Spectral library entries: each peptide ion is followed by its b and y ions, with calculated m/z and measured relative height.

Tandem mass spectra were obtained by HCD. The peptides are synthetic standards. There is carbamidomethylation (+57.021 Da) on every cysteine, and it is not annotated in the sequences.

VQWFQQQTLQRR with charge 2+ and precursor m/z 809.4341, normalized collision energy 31
175.119	67	y1+
228.134	100	b2+
414.214	42	b3+
602.831	7	y9++
689.341	8	b5+
695.871	43	y10++
759.900	25	y11++
817.399	9	b6+
1057.586	10	y8+
1204.655	8	y9+
1390.734	8	y10+
1443.749	30	b11+

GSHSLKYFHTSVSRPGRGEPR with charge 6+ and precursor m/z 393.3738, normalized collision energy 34
145.061	5	b2+
175.119	100	y1+
241.622	1	b5++
272.172	78	y2+
282.120	10	b3+
336.183	3	y6++
337.853	4	y9+++
369.152	8	b4+
370.876	7	y10+++
384.709	26	y7++
387.201	3	b7++
399.886	32	y11+++
433.569	41	y12+++
458.236	9	y4+
462.760	3	y8++
479.255	20	y13+++
506.276	4	y9++
528.278	14	y14+++
582.633	7	y15+++
599.326	7	y11++
610.331	10	b6+
614.337	4	y5+
625.331	3	y16+++
649.850	12	y12++
768.411	3	y7+

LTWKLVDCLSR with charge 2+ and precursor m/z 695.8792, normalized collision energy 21
175.119	4	y1+
215.139	4	b2+
401.218	2	b3+
495.774	5	y8++
529.313	8	b4+
535.266	100	y4+
588.813	34	y9++
639.337	9	y10++
642.397	12	b5+
650.293	12	y5+
741.466	9	b6+
749.361	21	y6+
856.493	75	b7+
862.445	31	y7+
990.540	6	y8+
1176.619	4	y9+

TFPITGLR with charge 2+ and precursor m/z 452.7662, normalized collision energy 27
175.119	1	y1+
249.123	13	b2+
280.182	1	y5++
328.708	98	y6++
345.224	3	y3+
346.176	1	b3+
402.242	2	y7++
446.272	33	y4+
559.356	11	y5+
656.409	100	y6+

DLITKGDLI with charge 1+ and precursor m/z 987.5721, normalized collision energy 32
229.118	94	b2+
342.202	71	b3+
443.250	68	b4+
545.329	100	y5+
571.345	5	b5+
628.366	59	b6+
646.377	90	y6+
743.393	88	b7+
759.461	18	y7+
856.477	40	b8+
872.545	7	y8+

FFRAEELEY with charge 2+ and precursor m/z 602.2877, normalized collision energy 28
182.081	58	y1+
311.124	5	y2+
390.687	6	b6++
447.229	6	b7++
451.245	3	b3+
511.751	4	b8++
522.282	1	b4+
651.325	9	b5+
780.367	55	b6+
893.452	72	b7+
909.431	7	y7+
1022.494	100	b8+
1056.500	2	y8+

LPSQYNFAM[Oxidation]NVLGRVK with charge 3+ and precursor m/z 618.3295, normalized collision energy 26
147.113	4	y1+
211.144	16	b2+
286.698	4	y5++
298.176	2	b3+
336.232	2	y6++
393.253	6	y7++
426.235	5	b4+
459.304	25	y4+
466.771	11	y8++
502.289	4	y9++
572.388	92	y5+
575.824	2	y10++
589.298	4	b5+
632.845	14	y11++
671.456	10	y6+
703.341	10	b6+
714.377	29	y12++
778.406	17	y13++
785.499	21	y7+
821.922	100	y14++
850.409	14	b7+
870.448	53	y15++
921.446	19	b8+
932.535	10	y8+
1068.482	9	b9+
1182.525	10	b10+

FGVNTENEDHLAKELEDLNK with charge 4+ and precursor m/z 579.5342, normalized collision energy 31
147.113	26	y1+
205.097	100	b2+
261.156	35	y2+
304.166	18	b3+
374.240	30	y3+
418.208	4	b4+
437.242	6	y11+++
475.584	5	y12+++
489.267	24	y4+
494.769	9	y8++
530.288	8	y9++
556.613	9	y14+++
586.830	8	y10++
599.627	7	y15+++
618.309	30	y5+
633.309	32	y16+++
647.966	3	b17+++
648.299	5	b6+
655.359	25	y11++
664.299	2	b12++
671.324	26	y17+++
704.347	10	y18+++
712.873	18	y12++
723.354	10	y19+++
723.675	6	b19+++
731.393	26	y6+
777.394	17	y13++
834.415	73	y14++
860.436	25	y7+
898.937	61	y15++
949.461	49	y16++
988.531	12	y8+
1006.482	45	y17++
1059.568	23	y9+
1172.652	6	y10+
1309.711	4	y11+

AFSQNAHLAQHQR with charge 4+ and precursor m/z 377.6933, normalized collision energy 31
175.119	100	y1+
219.113	9	b2+
303.178	40	y2+
430.553	6	y11+++
440.236	29	y3+
445.241	43	y7++
480.760	8	y8++
537.781	18	y9++
568.295	27	y4+
639.332	54	y5+
752.416	46	y6+
889.475	18	y7+

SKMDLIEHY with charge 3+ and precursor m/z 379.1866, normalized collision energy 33
182.081	15	y1+
216.134	34	b2+
319.140	100	y2+
347.175	15	b3+
448.183	53	y3+
462.202	82	b4+
561.267	20	y4+
575.286	21	b5+

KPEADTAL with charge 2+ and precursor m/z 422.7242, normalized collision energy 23
132.102	67	y1+
203.139	10	y2+
226.155	2	b2+
271.134	1	b5++
304.187	1	y3+
321.658	2	b6++
355.198	1	b3+
357.177	1	b7++
419.214	1	y4+
426.235	2	b4+
490.251	1	y5+
541.262	5	b5+
642.309	39	b6+
713.346	100	b7+
716.346	1	y7+

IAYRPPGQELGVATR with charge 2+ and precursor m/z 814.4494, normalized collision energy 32
175.119	37	y1+
185.128	6	b2+
504.293	74	b4+
506.764	5	b9++
562.807	60	y11++
563.306	25	b10++
591.817	10	b11++
616.378	21	y6+
641.351	4	b12++
722.389	4	y13++
930.500	7	y9+
1012.521	24	b9+
1027.553	13	y10+
1124.606	100	y11+
1125.605	37	b10+
1182.627	8	b11+
1281.695	10	b12+
1352.732	6	b13+
1453.780	9	b14+

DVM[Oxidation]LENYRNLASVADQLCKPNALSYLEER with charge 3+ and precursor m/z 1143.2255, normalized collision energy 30
175.119	13	y1+
215.103	6	b2+
304.162	16	y2+
362.138	12	b3+
475.222	6	b4+
576.261	3	b9++
596.304	4	y10++
660.351	9	y11++
668.322	4	b11++
709.352	5	y5+
740.367	9	y12++
761.372	3	b13++
796.384	16	y6+
796.909	4	y13++
860.938	6	y14++
909.468	8	y7+
980.505	7	y8+
1094.548	6	y9+
1191.600	100	y10+
1319.695	10	y11+
1335.636	8	b11+
1422.668	5	b12+
1479.726	18	y12+
1521.737	4	b13+
1592.774	6	b14+
1592.810	6	y13+
1707.801	5	b15+